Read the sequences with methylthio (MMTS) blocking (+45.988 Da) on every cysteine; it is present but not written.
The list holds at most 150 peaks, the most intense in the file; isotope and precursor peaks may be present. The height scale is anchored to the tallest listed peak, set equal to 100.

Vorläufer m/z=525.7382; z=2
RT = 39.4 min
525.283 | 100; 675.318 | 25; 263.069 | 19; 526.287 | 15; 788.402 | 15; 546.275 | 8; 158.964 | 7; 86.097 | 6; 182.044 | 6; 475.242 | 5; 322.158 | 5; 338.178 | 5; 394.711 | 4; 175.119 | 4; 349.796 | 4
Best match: DM[Oxidation]IEAHYR (99%)
Elemental formula: C44H67N13O15S | Calculated monoisotopic mass: 1049.4600 Da | Precursor error: +1.7 ppm | Backbone bonds with an ion: 6 of 7 | From protein: Glutamine synthetase (GLN1, P32288) | Residues: 171-178 | Protein's organism: Saccharomyces cerevisiae | Observed mass: 1049.462 Da
Matched peaks: y1 175.12, y2 338.18, y3 475.24, y4 546.28, y5 675.32, y6 788.40, y6++ 394.71, b2 263.07, immonium L/I 86.10

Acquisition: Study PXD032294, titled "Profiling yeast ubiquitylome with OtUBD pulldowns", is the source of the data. The analysed material came from Saccharomyces cerevisiae. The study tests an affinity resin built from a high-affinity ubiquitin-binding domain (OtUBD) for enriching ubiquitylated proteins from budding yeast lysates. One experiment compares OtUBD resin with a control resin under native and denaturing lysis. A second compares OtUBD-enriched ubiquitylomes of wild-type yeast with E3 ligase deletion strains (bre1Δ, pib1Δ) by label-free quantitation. The sample: material: whole cell lysate, affinity pulldown eluate; medium: YPD; time: mid-exponential phase. Cleavage enzyme: trypsin. What were the spectra measured on? Q Exactive.